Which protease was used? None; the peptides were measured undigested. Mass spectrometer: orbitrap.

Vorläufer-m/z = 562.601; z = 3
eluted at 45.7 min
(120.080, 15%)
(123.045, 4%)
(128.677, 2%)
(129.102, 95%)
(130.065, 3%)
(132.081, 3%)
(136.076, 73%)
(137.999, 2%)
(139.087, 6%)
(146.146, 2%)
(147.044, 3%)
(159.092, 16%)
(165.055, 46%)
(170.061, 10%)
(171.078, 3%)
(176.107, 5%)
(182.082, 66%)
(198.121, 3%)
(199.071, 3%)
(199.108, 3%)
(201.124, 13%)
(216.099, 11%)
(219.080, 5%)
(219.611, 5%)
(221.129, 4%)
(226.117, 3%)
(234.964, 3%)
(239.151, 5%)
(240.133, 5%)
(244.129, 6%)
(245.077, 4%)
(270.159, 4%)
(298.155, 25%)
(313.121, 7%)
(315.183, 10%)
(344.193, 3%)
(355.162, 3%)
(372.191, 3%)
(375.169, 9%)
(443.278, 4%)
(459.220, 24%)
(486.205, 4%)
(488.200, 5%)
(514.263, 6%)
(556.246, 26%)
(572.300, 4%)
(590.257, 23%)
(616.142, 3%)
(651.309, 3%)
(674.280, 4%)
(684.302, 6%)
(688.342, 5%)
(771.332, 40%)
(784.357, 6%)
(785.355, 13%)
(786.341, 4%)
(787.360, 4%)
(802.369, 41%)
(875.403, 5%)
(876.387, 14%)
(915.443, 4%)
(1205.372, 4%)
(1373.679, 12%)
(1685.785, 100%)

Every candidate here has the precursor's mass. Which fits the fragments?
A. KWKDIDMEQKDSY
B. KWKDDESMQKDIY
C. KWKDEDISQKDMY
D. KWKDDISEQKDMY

Selected: C, KWKDEDISQKDMY. Looking at matched b and y ions, we get 3 for A, 4 for B, 10 for C and 7 for D.

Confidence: very high
Assignments:
m/z 182.082: y1
m/z 313.121: y2
m/z 556.246: y4
m/z 684.302: y5
m/z 771.332: y6
m/z 315.183: b2
m/z 443.278: b3
m/z 802.369: b6
m/z 915.443: b7
m/z 1373.679: b11
m/z 298.155: b2-NH3
m/z 784.357: b6-H2O
m/z 785.355: b6-NH3
m/z 1685.785: prec
m/z 201.124: internal-IS
m/z 216.099: internal-SQ
m/z 244.129: internal-KD
m/z 245.077: internal-DE
m/z 344.193: internal-SQK
m/z 372.191: internal-QKD
m/z 375.169: internal-KDM
m/z 459.220: internal-SQKD
m/z 488.200: internal-KDED
m/z 136.076: Y immonium
m/z 159.092: W immonium